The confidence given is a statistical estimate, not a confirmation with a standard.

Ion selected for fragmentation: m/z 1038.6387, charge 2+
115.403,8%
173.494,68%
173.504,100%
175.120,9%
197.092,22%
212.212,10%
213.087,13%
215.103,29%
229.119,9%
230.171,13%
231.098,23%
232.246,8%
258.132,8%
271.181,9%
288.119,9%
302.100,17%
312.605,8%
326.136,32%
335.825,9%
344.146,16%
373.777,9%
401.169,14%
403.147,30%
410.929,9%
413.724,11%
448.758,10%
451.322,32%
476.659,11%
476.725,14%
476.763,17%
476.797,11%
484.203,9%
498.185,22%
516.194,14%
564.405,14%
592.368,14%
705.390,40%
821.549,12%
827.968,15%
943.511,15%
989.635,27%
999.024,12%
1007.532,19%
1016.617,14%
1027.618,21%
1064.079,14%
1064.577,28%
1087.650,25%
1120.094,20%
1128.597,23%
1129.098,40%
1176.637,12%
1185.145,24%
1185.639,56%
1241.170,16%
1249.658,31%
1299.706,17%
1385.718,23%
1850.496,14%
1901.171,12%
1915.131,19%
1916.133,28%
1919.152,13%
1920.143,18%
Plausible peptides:
  [+304.2071]-REDLVVAPAGVTLK[+304.2071] (90%)
Formula: C81[13C]14H164N20[15N]4O26; Theoretical neutral mass: 2075.2600 Da; Error: +1.4 ppm; Backbone bonds with an ion: 6 of 13; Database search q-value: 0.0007; Protein: Inosine-5'-monophosphate dehydrogenase 2 (Impdh2, P24547); Residues: 182-195; Taxon: Mus musculus; Observed mass: 2075.263 Da; Residues the ladder does not order: R1-D3, L4-V6, P8-A9, G10-T12
Matched peaks:
- 451.322: y(1)
- 564.405: y(2)
- 705.390: b(3)
- 821.549: y(5)
- 989.635: y(7)
- 1016.617: b(6)
- 1087.650: b(7)

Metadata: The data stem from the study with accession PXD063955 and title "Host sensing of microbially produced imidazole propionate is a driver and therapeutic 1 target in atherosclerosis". The origin of the sample is Mus musculus. The protein sample was treated with trypsin for digestion. The measurements used Orbitrap Fusion as the mass spectrometer and HCD for fragmentation.